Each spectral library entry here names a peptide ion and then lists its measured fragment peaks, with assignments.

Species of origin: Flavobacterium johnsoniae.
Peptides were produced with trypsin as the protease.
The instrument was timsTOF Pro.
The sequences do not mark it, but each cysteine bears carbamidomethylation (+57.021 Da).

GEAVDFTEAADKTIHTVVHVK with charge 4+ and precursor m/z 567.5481
286.148; 126,
383.243; 143 (y3),
475.180; 127,
516.628; 143 (y14(3+)),
521.912; 115,
558.541; 129,
599.328; 164 (y16(3+)),
638.343; 452,
671.704; 227,
682.427; 391 (y6),
694.369; 198 (y19(3+)),
752.405; 379,
774.434; 519 (y14(2+)),
819.483; 262 (y7),
825.444; 129,
848.463; 128,
898.990; 247,
904.499; 187,
956.004; 387 (y17(2+)),
992.434; 140,
1036.589; 145,
1161.749; 258,
1250.656; 246,
1276.754; 288 (y11),
1302.631; 120,
1330.723; 217 (y12-17),
1347.763; 241 (y12),
1418.816; 894 (y13),
1510.819; 231,
1529.802; 189,
1648.877; 641 (y15),
1649.896; 711,
1667.864; 277,
1795.969; 536 (y16),
1892.941; 312,
1911.009; 639 (y17),
1912.001; 999 (y17+i),
1934.044; 162,
2010.074; 500 (y18),
2081.091; 492 (y19)
Confidence in the match: 0.99